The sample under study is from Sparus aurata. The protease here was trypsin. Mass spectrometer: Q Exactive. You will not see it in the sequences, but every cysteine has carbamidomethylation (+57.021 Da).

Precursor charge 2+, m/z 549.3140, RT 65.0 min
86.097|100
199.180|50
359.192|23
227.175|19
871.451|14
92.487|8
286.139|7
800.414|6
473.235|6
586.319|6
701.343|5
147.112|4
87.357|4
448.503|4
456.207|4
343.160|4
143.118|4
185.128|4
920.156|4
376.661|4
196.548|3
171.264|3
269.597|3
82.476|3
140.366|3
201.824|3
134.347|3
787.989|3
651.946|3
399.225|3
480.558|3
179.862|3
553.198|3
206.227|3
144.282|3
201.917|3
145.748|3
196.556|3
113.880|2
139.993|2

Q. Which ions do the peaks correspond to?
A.
147.112  y1
359.192  y3
473.235  y4
586.319  y5
701.343  y6
800.414  y7
871.451  y8
227.175  b2
456.207  y4-NH3
199.180  a2
185.128  IA internal
286.139  AVD internal
343.160  DIN internal
399.225  IAVD internal
86.097  L/I immonium

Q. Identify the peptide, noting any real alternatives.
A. IIAVDINPDK
Est. probability: 99%

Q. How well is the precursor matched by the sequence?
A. We calculate m/z 549.3137, so the error is +0.6 ppm.

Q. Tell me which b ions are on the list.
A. b2.

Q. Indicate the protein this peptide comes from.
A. Alcohol dehydrogenase 1-like (LOC115566408, A0A671WYC0), residues 252 to 261; number of other genes with the same peptide: 1.